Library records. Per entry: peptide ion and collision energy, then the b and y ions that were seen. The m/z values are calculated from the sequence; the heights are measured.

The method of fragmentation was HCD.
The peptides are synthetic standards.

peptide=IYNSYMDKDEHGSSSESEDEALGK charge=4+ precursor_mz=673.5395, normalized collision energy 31
147.11 29 y(1)
204.13 98 y(2)
277.15 33 b(2)
317.22 51 y(3)
388.26 47 y(4)
391.20 14 b(3)
424.70 5 y(8) 2+
478.23 8 b(4)
517.30 35 y(5)
632.33 100 y(6)
698.80 5 b(11) 2+
716.81 6 y(14) 2+
727.31 5 b(12) 2+
761.37 43 y(7)
767.65 9 y(21) 3+
770.82 9 b(13) 2+
772.33 9 b(6)
792.31 4 b(21) 3+
805.67 9 y(22) 3+
838.85 4 y(16) 2+
848.40 54 y(8)
857.85 8 b(15) 2+
860.02 15 y(23) 3+
922.38 15 b(16) 2+
960.41 8 y(18) 2+
965.89 7 b(17) 2+
977.44 7 y(9)
1025.93 13 y(19) 2+
1064.47 6 y(10)
1087.93 5 b(19) 2+
1107.46 9 y(20) 2+
1130.48 7 b(9)
1150.98 6 y(21) 2+
1151.51 12 y(11)
1152.45 4 b(20) 2+
1238.54 5 y(12)
1259.52 5 b(10)
1295.56 7 y(13)

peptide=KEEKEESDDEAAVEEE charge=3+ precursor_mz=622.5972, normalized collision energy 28
148.06 63 y(1)
258.14 1 b(2)
277.10 20 y(2)
387.19 3 b(3)
406.15 9 y(3)
488.22 2 b(8) 2+
505.21 2 y(4)
515.28 4 b(4)
545.73 4 b(9) 2+
610.25 9 b(10) 2+
644.33 3 b(5)
645.77 41 b(11) 2+
681.29 100 b(12) 2+
730.82 50 b(13) 2+
773.37 6 b(6)
795.34 35 b(14) 2+
859.87 16 b(15) 2+
975.43 3 b(8)
1090.45 2 b(9)
1219.50 3 b(10)
1290.53 4 b(11)
1361.57 7 b(12)
1460.64 1 b(13)

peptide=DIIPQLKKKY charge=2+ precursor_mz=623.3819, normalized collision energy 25
182.08 16 y(1)
229.12 60 b(2)
310.18 13 y(2)
342.20 22 b(3)
438.27 5 y(3)
452.78 88 y(7) 2+
509.33 29 y(8) 2+
532.84 45 b(9) 2+
565.87 12 y(9) 2+
566.37 8 y(4)
904.56 100 y(7)
936.59 8 b(8)
1017.65 5 y(8)

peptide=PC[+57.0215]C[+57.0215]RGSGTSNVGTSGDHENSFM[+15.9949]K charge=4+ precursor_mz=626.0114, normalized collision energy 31
147.11 20 y(1)
258.09 31 b(2)
287.61 5 b(4) 2+
294.15 13 y(2)
359.64 5 b(6) 2+
388.15 6 b(7) 2+
438.68 15 b(8) 2+
454.70 26 y(7) 2+
482.19 18 b(9) 2+
539.21 89 b(10) 2+
540.72 12 y(9) 2+
577.57 7 b(17) 3+
584.24 19 y(10) 2+
588.75 31 b(11) 2+
617.26 38 b(12) 2+
620.58 25 b(18) 3+
634.76 17 y(11) 2+
642.29 13 y(5)
658.60 8 b(19) 3+
663.27 100 y(12) 2+
687.61 24 b(20) 3+
712.81 23 y(13) 2+
748.65 14 y(21) 3+
769.83 12 y(14) 2+
771.33 14 y(6)
797.32 14 b(16) 2+
802.00 36 y(22) 3+
876.35 12 b(8)
908.39 9 y(7)
963.38 6 b(9)
1077.42 17 b(10)

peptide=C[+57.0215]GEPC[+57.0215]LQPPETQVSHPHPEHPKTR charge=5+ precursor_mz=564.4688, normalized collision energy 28
175.12 2 y(1)
432.74 5 y(7) 2+
444.15 15 b(4)
501.31 3 y(4)
549.79 9 y(9) 2+
550.95 7 y(14) 3+
593.97 3 y(15) 3+
618.32 3 y(10) 2+
626.32 100 y(16) 3+
661.84 8 y(11) 2+
701.36 2 y(18) 3+
711.37 5 y(12) 2+
775.40 5 y(13) 2+
825.93 15 y(14) 2+
864.47 6 y(7)
890.45 4 y(15) 2+
942.38 4 b(8)

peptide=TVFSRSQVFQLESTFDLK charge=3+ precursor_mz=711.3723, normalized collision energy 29
147.11 18 y(1)
201.12 39 b(2)
260.20 18 y(2)
375.22 5 y(3)
453.25 8 b(8) 2+
522.29 11 y(4)
591.32 5 b(5)
623.34 10 y(5)
710.37 22 y(6)
711.87 100 b(12) 2+
806.42 16 b(7)
839.41 34 y(7)
905.48 39 b(8)
952.50 72 y(8)
966.50 93 y(16) 2+
1052.55 17 b(9)
1080.56 11 y(9)
1180.61 14 b(10)
1227.63 6 y(10)

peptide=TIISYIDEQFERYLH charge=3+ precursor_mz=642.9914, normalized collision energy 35
156.08 100 y(1)
215.14 75 b(2)
269.16 15 y(2)
561.27 7 y(8) 2+
588.33 15 y(4)
618.79 6 y(9) 2+
675.33 13 y(10) 2+
717.37 18 y(5)
756.86 8 y(11) 2+
800.38 14 y(12) 2+
864.44 23 y(6)
992.49 15 y(7)
1121.54 28 y(8)
1236.56 50 y(9)
1349.65 18 y(10)
1512.71 6 y(11)

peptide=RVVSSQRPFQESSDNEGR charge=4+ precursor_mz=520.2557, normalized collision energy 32
175.12 19 y(1)
232.14 25 y(2)
238.12 7 y(4) 2+
355.25 13 b(3)
361.18 17 y(3)
407.24 38 b(7) 2+
475.23 54 y(4)
529.30 76 b(9) 2+
529.31 76 b(5)
575.26 9 y(15) 3+
590.25 50 y(5)
593.33 100 b(10) 2+
641.30 9 y(17) 3+
657.85 87 b(11) 2+
677.28 64 y(6)
701.37 30 b(12) 2+
764.32 35 y(7)
893.36 12 y(8)

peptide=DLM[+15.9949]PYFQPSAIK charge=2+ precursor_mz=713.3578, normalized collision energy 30
147.11 6 y(1)
229.12 15 b(2)
260.20 2 y(2)
331.23 2 y(3)
376.15 27 b(3)
418.27 1 y(4)
477.26 1 y(8) 2+
515.32 34 y(5)
525.78 10 y(9) 2+
599.30 11 y(10) 2+
643.38 4 y(6)
783.34 1 b(6)
790.45 13 y(7)
953.51 10 y(8)
1050.56 100 y(9)
1197.60 2 y(10)

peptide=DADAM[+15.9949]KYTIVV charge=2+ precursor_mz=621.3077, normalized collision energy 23
118.09 8 y(1)
187.07 5 b(2)
217.15 50 y(2)
302.10 6 b(3)
330.24 2 y(3)
373.14 3 b(4)
406.17 1 b(7) 2+
431.29 1 y(4)
456.69 16 b(8) 2+
513.23 19 b(9) 2+
520.17 7 b(5)
528.28 1 y(9) 2+
562.77 16 b(10) 2+
648.27 2 b(6)
722.44 3 y(6)
811.33 5 b(7)
869.48 4 y(7)
912.38 32 b(8)
940.52 4 y(8)
1025.46 100 b(9)
1055.54 4 y(9)
1124.53 14 b(10)

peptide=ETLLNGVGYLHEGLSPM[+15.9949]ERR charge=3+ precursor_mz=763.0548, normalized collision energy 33
175.12 41 y(1)
231.10 44 b(2)
331.22 17 y(2)
344.18 34 b(3)
481.25 12 y(8) 2+
545.77 4 y(9) 2+
614.30 13 y(10) 2+
670.84 4 y(11) 2+
692.35 4 b(13) 2+
748.89 83 b(14) 2+
752.37 6 y(12) 2+
780.88 65 y(13) 2+
830.42 21 y(14) 2+
858.93 79 y(15) 2+
915.95 100 y(16) 2+
961.49 6 y(8)
972.49 44 y(17) 2+
1029.03 19 y(18) 2+